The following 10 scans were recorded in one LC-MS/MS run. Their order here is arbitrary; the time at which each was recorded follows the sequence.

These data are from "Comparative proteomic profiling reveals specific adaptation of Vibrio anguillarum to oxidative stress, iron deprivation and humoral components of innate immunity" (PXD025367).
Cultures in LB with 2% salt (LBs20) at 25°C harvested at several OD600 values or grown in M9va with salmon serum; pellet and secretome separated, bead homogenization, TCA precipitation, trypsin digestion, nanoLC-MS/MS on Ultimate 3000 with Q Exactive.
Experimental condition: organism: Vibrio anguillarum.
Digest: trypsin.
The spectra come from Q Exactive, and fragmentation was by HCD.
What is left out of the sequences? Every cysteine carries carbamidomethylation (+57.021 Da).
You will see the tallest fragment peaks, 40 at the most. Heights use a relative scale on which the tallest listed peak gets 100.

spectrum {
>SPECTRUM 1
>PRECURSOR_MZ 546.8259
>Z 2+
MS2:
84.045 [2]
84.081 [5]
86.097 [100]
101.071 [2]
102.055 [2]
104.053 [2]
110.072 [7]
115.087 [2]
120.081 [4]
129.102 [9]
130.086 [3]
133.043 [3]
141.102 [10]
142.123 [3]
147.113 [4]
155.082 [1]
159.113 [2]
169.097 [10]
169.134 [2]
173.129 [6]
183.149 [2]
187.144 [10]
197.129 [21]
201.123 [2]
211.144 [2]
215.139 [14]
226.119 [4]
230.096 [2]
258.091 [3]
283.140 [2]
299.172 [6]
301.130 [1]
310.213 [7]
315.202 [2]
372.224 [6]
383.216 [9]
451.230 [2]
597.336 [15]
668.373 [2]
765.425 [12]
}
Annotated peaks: 147.113 -> y(1), 315.202 -> y(3), 372.224 -> y(4), 597.336 -> y(6), 299.172 -> y(6)++, 668.373 -> y(7), 765.425 -> y(8), 383.216 -> y(8)++, 215.139 -> b(2), 129.102 -> y(1)-H2O, 130.086 -> y(1)-NH3, 201.123 -> y(2)-NH3, 197.129 -> b(2)-H2O, 310.213 -> b(3)-H2O, 187.144 -> a(2), 141.102 -> PA-CO internal, 155.082 -> GP internal, 169.097 -> PA internal, 183.149 -> IP-CO internal, 211.144 -> IP internal, 226.119 -> PQ internal, 283.140 -> PQG internal, 451.230 -> PAPQG internal, 84.045 -> imm(Q-NH3), 84.081 -> imm(K-NH3), 86.097 -> imm(L/I), 101.071 -> imm(Q)
Sequence: LTIPAPQGPAK
Conf.: confident, 99%
Eluted at 19.0 min

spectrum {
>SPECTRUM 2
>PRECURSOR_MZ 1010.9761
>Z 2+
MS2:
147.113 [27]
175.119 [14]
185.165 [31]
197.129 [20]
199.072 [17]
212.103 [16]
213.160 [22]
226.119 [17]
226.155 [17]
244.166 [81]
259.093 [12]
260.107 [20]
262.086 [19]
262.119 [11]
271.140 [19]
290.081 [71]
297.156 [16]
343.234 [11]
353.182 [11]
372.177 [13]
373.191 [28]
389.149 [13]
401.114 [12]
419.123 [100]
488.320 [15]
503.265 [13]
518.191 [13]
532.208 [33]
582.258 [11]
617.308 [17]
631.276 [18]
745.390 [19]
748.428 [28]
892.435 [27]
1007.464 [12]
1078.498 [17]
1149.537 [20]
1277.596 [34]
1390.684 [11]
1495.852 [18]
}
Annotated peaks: 147.113 -> y(1), 244.166 -> y(2), 343.234 -> y(3), 503.265 -> y(4), 617.308 -> y(5), 892.435 -> y(8), 1007.464 -> y(9), 1078.498 -> y(10), 1149.537 -> y(11), 1277.596 -> y(13), 1390.684 -> y(14), 213.160 -> b(2), 373.191 -> b(3), 631.276 -> b(5), 226.155 -> y(2)-H2O, 185.165 -> a(2), 271.140 -> GAAA internal, 372.177 -> EEL internal, 389.149 -> VCE internal, 401.114 -> CEE-H2O internal, 419.123 -> CEE internal, 518.191 -> VCEE internal, 532.208 -> CEEL internal
Sequence: IVCEELGAAADGAFNCVPK
Conf.: confident, 99%
Eluted at 33.1 min

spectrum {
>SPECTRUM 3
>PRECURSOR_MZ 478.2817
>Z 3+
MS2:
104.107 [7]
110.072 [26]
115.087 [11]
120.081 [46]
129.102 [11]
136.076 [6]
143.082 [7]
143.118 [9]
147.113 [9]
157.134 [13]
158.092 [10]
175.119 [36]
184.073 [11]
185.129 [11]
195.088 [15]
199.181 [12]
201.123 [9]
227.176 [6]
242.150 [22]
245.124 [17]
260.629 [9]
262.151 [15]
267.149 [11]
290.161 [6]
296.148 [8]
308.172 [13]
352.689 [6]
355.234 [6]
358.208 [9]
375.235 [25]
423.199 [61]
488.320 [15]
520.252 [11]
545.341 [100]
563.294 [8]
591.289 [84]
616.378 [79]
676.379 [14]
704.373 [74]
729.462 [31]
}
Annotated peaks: 175.119 -> y(1), 262.151 -> y(2), 375.235 -> y(3), 488.320 -> y(4), 545.341 -> y(5), 616.378 -> y(6), 729.462 -> y(7), 195.088 -> b(2), 308.172 -> b(3), 423.199 -> b(4), 520.252 -> b(5), 260.629 -> b(5)++, 591.289 -> b(6), 296.148 -> b(6)++, 704.373 -> b(7), 352.689 -> b(7)++, 158.092 -> y(1)-NH3, 245.124 -> y(2)-NH3, 358.208 -> y(3)-NH3, 290.161 -> b(3)-H2O, 563.294 -> a(6), 676.379 -> a(7), 157.134 -> AI-CO internal, 185.129 -> AI internal, 199.181 -> II-CO internal, 201.123 -> IS internal, 227.176 -> II internal, 242.150 -> IAG internal, 355.234 -> IIAG internal, 110.072 -> imm(H)
Sequence: HGLDPAIIAGIISR
Conf.: confident, 99%
Eluted at 37.0 min

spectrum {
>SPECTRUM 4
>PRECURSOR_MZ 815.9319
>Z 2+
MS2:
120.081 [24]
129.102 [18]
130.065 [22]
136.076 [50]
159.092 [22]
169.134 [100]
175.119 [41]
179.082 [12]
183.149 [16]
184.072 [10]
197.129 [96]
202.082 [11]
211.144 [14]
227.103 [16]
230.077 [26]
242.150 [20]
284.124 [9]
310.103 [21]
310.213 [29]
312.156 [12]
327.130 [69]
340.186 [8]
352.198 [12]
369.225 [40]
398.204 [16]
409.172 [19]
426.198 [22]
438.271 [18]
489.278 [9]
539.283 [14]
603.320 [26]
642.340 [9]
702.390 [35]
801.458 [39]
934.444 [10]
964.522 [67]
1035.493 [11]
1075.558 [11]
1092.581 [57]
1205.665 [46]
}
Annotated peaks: 175.119 -> y(1), 489.278 -> y(4), 603.320 -> y(5), 702.390 -> y(6), 801.458 -> y(7), 964.522 -> y(8), 1092.581 -> y(9), 1205.665 -> y(10), 230.077 -> b(2), 327.130 -> b(3), 426.198 -> b(4), 539.283 -> b(5), 1075.558 -> y(9)-NH3, 310.103 -> b(3)-NH3, 409.172 -> b(4)-NH3, 202.082 -> a(2), 398.204 -> a(4), 169.134 -> PV-CO internal, 197.129 -> PV internal, 242.150 -> LQ internal, 310.213 -> PVL internal, 312.156 -> DPV internal, 438.271 -> PVLQ internal, 136.076 -> imm(Y)
Sequence: NDPVLQYVVNNSLR
Conf.: confident, 99%
Probably co-isolated: FTGDEIQYGQSWTYECLPPR, 3+, precursor 816.37. Ions: 369.225 -> y(3), 642.340 -> y(5), 934.444 -> y(7), 1035.493 -> y(8)
Eluted at 38.8 min

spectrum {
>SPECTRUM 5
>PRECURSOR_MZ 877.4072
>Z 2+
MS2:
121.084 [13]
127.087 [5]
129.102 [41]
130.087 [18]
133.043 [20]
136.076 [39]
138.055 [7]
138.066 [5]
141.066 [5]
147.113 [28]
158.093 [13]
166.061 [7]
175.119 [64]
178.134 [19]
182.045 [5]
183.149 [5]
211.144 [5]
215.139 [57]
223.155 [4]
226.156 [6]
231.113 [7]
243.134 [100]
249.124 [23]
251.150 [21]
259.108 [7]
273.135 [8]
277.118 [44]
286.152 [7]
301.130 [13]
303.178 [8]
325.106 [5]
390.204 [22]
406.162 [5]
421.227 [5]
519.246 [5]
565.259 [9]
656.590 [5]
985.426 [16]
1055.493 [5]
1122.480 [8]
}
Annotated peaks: 175.119 -> y(1), 303.178 -> y(2), 565.259 -> y(4), 985.426 -> y(7), 1122.480 -> y(8), 243.134 -> b(2), 390.204 -> b(3), 519.246 -> b(4), 158.093 -> y(1)-NH3, 286.152 -> y(2)-NH3, 215.139 -> a(2), 223.155 -> LH-CO internal, 249.124 -> EF-CO internal, 251.150 -> LH internal, 259.108 -> EF-H2O internal, 273.135 -> HY-CO internal, 277.118 -> EF internal, 301.130 -> HY internal, 406.162 -> EFE internal, 136.076 -> imm(Y)
Sequence: IEFELHYQEMMQR
Conf.: confident, 99%
Eluted at 29.3 min

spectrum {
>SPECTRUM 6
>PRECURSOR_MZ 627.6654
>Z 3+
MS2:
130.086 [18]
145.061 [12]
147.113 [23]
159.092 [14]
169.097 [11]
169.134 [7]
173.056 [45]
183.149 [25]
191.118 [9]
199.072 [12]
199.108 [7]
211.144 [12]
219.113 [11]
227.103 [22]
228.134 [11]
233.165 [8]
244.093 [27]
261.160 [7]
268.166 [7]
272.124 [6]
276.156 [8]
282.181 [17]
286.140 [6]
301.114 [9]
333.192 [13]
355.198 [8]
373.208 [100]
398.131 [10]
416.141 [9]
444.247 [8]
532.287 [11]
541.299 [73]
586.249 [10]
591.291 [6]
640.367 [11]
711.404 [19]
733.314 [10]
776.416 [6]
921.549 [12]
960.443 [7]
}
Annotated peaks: 147.113 -> y(1), 276.156 -> y(2), 373.208 -> y(3), 444.247 -> y(4), 541.299 -> y(5), 640.367 -> y(6), 711.404 -> y(7), 921.549 -> y(9), 173.056 -> b(2), 244.093 -> b(3), 301.114 -> b(4), 416.141 -> b(5), 586.249 -> b(7), 733.314 -> b(8), 960.443 -> b(10), 130.086 -> y(1)-NH3, 355.198 -> y(3)-H2O, 398.131 -> b(5)-H2O, 145.061 -> a(2), 169.097 -> PA internal, 183.149 -> PL-CO internal, 191.118 -> AF-CO internal, 199.108 -> PE-CO internal, 211.144 -> PL internal, 219.113 -> AF internal, 227.103 -> PE internal, 228.134 -> IN internal, 233.165 -> FI-CO internal, 261.160 -> FI internal, 268.166 -> AVP internal, 272.124 -> GDV internal, 282.181 -> PLA internal, 286.140 -> DVA internal
Sequence: DGAGDVAFINPLAVPAPEK
Conf.: confident, 99%
Eluted at 48.0 min

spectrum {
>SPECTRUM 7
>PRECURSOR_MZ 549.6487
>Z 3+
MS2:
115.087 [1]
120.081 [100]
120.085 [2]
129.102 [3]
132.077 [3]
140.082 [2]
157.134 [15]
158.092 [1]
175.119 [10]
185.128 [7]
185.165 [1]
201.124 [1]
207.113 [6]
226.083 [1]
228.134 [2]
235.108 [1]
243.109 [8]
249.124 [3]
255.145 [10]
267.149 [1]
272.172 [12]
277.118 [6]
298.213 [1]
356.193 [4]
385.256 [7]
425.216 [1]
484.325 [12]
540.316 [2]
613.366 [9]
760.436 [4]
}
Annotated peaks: 175.119 -> y(1), 272.172 -> y(2), 385.256 -> y(3), 484.325 -> y(4), 613.366 -> y(5), 760.436 -> y(6), 185.128 -> b(2), 298.213 -> b(3), 540.316 -> b(5), 158.092 -> y(1)-NH3, 255.145 -> y(2)-NH3, 157.134 -> a(2), 201.124 -> IS internal, 207.113 -> SF-CO internal, 228.134 -> IN internal, 235.108 -> SF internal, 243.109 -> NQ internal, 249.124 -> FE-CO internal, 277.118 -> FE internal, 356.193 -> INQ internal, 120.081 -> imm(F)
Sequence: ALINQISFFEVIPR
Conf.: confident, 99%
Eluted at 54.3 min

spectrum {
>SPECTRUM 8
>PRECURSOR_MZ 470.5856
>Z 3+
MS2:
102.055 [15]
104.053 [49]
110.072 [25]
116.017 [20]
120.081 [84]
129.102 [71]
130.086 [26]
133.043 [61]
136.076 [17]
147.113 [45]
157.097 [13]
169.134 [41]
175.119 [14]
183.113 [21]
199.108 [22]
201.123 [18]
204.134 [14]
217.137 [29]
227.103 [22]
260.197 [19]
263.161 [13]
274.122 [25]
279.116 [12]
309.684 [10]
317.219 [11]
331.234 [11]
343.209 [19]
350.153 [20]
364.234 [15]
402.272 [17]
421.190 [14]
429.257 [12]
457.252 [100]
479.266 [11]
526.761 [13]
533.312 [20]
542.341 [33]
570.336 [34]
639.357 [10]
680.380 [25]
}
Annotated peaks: 147.113 -> y(1), 260.197 -> y(2), 331.234 -> y(3), 402.272 -> y(4), 533.312 -> y(5), 680.380 -> y(6), 343.209 -> b(3), 457.252 -> b(4), 570.336 -> b(5), 129.102 -> y(1)-H2O, 130.086 -> y(1)-NH3, 429.257 -> a(4), 542.341 -> a(5), 274.122 -> LC internal, 279.116 -> FM internal, 350.153 -> FMA internal, 421.190 -> LCF internal, 104.053 -> imm(M), 120.081 -> imm(F), 133.043 -> imm(C(cam))
Sequence: RSVNLCFMAAIK
Conf.: confident, 99%
Eluted at 25.6 min

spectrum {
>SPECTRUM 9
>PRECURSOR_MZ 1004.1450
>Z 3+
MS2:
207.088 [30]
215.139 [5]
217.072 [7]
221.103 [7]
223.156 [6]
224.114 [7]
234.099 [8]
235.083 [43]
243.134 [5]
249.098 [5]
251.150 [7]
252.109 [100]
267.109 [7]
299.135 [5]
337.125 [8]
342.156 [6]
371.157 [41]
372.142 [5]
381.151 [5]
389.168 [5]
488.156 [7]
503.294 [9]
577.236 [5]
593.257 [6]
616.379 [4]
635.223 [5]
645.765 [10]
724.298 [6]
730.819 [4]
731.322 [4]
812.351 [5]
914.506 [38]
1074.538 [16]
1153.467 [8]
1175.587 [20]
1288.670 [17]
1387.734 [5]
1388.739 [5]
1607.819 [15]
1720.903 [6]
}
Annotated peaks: 503.294 -> y(5), 616.379 -> y(6), 914.506 -> y(9), 1074.538 -> y(10), 1175.587 -> y(11), 1288.670 -> y(12), 1387.734 -> y(13), 1607.819 -> y(15), 1720.903 -> y(16), 252.109 -> b(2), 389.168 -> b(3), 593.257 -> b(5), 724.298 -> b(6), 1153.467 -> b(9), 577.236 -> b(9)++, 645.765 -> b(10)++, 730.819 -> b(12)++, 812.351 -> b(13)++, 234.099 -> b(2)-H2O, 235.083 -> b(2)-NH3, 371.157 -> b(3)-H2O, 372.142 -> b(3)-NH3, 224.114 -> a(2), 215.139 -> LT internal, 223.156 -> HL-CO internal, 249.098 -> EH-H2O internal, 251.150 -> HL internal, 267.109 -> EH internal, 299.135 -> PSN internal, 342.156 -> HGF internal, 381.151 -> NEH internal, 731.322 -> b(12)++ isotope, 1388.739 -> y(13) isotope
Sequence: HNHGFMWNEHLGYVLTCPSNLGTGLR
Conf.: confident, 99%
Eluted at 31.7 min

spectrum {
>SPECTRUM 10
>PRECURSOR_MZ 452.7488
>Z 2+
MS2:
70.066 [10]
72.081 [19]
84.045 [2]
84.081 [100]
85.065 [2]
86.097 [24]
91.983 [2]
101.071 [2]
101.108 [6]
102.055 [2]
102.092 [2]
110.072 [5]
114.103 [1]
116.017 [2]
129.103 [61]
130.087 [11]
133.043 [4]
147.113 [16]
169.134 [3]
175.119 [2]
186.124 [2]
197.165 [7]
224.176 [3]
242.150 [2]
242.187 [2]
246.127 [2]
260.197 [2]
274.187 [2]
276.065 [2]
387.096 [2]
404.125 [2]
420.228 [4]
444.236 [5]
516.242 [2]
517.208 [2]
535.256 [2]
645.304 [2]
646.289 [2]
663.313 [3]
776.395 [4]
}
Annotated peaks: 147.113 -> y(1), 260.197 -> y(2), 420.228 -> y(3), 535.256 -> y(4), 663.313 -> y(5), 776.395 -> y(6), 242.187 -> b(2), 645.304 -> b(5), 129.103 -> y(1)-H2O, 130.087 -> y(1)-NH3, 646.289 -> y(5)-NH3, 224.176 -> b(2)-H2O, 101.108 -> a(1), 444.236 -> prec-NH3++, 404.125 -> QDC internal, 517.208 -> LQDC internal, 84.045 -> imm(Q-NH3), 84.081 -> imm(K-NH3), 86.097 -> imm(L/I), 101.071 -> imm(Q), 133.043 -> imm(C(cam))
Sequence: KLQDCIK
Conf.: confident, 99%
Eluted at 12.5 min